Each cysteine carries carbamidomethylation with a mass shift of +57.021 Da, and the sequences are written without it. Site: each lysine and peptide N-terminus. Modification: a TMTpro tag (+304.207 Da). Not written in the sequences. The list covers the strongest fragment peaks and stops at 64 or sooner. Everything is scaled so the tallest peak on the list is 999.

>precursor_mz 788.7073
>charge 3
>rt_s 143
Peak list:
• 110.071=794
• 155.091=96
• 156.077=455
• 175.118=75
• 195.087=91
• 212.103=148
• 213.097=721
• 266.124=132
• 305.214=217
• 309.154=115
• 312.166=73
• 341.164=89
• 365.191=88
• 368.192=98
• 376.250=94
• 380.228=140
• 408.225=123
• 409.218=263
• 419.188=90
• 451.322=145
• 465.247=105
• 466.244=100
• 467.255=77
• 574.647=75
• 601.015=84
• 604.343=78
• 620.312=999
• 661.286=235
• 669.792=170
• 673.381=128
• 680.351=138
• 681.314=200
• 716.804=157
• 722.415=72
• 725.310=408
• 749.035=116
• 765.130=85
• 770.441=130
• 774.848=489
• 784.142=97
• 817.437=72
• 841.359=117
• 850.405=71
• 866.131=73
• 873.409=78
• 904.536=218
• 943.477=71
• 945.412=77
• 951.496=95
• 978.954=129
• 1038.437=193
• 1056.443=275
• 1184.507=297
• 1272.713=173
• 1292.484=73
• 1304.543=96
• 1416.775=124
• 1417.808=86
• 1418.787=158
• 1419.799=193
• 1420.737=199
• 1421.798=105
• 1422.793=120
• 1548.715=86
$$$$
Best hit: CDTCSQQHQVPVPGGPVGH
Chance of being right: 0.99
Mods: only the fixed ones
Chemical formula: C92[13C]7H155N29[15N]2O32S2
Calculated mass: 2363.1071 Da
Intensity explained: 61%
Cleavages seen: 14 of 18
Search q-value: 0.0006
Protein match: Laminin subunit alpha-5 (LAMA5, O15230)
Specificity: one end was not made by the enzyme
Peak annotations: {"620.312": "y(7)", "110.071": "imm(H)", "213.097": "y(2)", "774.848": "b(10) 2+", "156.077": "y(1)", "725.310": "b(9) 2+", "1184.507": "b(7)", "1056.443": "b(6)", "409.218": "y(4)", "661.286": "b(8) 2+", "305.214": "intact tag", "681.314": "b(3)", "1038.437": "b(6)-H2O", "716.804": "b(9)-NH3 2+", "212.103": "internal-PGG", "266.124": "internal-QH", "408.225": "internal-PVPGG", "841.359": "b(4)", "465.247": "b(1)", "466.244": "y(5)", "1304.543": "b(8)-NH3", "195.087": "y(2)-H2O", "365.191": "internal-HQV", "1548.715": "b(10)", "312.166": "y(3)"}

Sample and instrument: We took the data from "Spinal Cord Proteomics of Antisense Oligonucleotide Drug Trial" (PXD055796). Species: Homo sapiens. Recorded for this sample: run type: fraction series; material: spinal cord tissue; extract: high-pH reversed-phase peptide fraction; fraction: 56. Cleavage enzyme: trypsin. Peptides were fragmented with HCD and the spectra were recorded on Orbitrap Astral.